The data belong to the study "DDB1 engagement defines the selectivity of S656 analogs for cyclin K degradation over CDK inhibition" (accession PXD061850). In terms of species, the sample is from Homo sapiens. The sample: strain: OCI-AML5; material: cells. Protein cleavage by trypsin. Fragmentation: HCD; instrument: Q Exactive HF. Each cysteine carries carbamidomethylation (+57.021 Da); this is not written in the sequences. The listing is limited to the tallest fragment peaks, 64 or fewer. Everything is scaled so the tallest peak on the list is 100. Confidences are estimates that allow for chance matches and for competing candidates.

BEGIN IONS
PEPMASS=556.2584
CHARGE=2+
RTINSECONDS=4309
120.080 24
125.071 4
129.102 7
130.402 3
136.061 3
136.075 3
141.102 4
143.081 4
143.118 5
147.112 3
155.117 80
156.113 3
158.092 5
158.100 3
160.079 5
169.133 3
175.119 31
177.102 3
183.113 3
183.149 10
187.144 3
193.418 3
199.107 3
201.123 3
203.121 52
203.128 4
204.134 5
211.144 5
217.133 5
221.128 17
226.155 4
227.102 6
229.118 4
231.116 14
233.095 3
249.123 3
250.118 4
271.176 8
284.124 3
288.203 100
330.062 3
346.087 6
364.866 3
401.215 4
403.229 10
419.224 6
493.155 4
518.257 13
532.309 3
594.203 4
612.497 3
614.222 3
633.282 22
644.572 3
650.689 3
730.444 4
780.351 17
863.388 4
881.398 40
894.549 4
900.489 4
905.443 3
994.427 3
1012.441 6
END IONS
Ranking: {"VMTFDDDIR": "99%"}
Monoisotopic mass: 1110.5016 Da; Precursor error: +0.6 ppm; Intensity explained: 62%; Backbone bonds with an ion: 8 of 8; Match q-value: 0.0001; Protein match: Armadillo repeat-containing protein 6 (ARMC6, Q6NXE6); Location: 248-256; Residues the ladder does not order: none
Fragment matches: immonium F (120.080) | y_1-NH3 (158.092) | y_1 (175.119) | int. DI-CO (201.123) | a_2 (203.121) | int. TF-CO (221.128) | int. DI (229.118) | b_2 (231.116) | int. MT (233.095) | int. TF (249.123) | y_2-NH3 (271.176) | y_2 (288.203) | int. DDD (346.087) | y_3 (403.229) | int. FDDD (493.155) | y_4 (518.257) | y_5 (633.282) | y_6 (780.351) | y_7-H2O (863.388) | y_7 (881.398) | y_8-H2O (994.427) | y_8 (1012.441)